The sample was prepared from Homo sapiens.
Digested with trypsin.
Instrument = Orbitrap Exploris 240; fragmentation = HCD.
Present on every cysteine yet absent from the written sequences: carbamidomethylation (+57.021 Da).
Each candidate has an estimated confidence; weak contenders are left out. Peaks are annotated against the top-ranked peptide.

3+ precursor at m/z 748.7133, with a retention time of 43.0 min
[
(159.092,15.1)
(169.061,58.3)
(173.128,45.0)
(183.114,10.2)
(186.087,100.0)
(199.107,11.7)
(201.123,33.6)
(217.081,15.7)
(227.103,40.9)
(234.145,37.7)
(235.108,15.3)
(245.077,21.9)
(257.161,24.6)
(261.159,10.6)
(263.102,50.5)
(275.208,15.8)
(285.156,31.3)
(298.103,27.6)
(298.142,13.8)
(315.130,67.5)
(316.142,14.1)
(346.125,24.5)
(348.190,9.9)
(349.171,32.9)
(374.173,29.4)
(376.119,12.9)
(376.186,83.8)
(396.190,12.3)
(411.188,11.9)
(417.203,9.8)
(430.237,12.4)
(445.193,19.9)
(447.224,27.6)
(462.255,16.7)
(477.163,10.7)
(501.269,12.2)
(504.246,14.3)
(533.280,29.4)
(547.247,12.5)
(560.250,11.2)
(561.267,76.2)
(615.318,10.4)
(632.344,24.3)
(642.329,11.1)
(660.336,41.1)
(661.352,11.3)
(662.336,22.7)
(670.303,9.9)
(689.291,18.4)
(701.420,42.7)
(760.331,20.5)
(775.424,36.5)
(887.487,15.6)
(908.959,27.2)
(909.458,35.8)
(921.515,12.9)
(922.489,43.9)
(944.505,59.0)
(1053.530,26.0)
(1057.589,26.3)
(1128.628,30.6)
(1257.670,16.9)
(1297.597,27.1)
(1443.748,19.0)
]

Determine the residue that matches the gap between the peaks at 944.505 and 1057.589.
It works out to 113.084, which fits leucine or isoleucine (L/I) (residue mass 113.084).

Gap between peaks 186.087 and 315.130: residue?
The separation is 129.043, consistent with glutamate (E) at residue mass 129.043.

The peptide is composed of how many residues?
Residue count: 20.

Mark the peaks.
275.208 → y2
701.420 → y6
887.487 → y8
944.505 → y9
1057.589 → y10
1128.628 → y11
1257.670 → y12
1443.748 → y13
908.959 → y16++
186.087 → b2
315.130 → b3
169.061 → b2-NH3
298.103 → b3-NH3
411.188 → b4-NH3
374.173 → int. PEF
560.250 → int. PEFW
689.291 → int. PEFWE
760.331 → int. PEFWEA
159.092 → W immonium
909.458 → y16++ iso1

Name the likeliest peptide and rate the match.
GQELPEFWEALGGEPSEIKK (99%)

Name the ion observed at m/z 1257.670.
m/z 1257.670 is y12: the last 12 residues (EALGGEPSEIKK), charge 1+.

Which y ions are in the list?
y2, y6, y8, y9, y10, y11, y12, y13 and y16.

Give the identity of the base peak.
The annotation at m/z 186.087 is b2, which stands for the first 2 residues (GQ), charge 1+.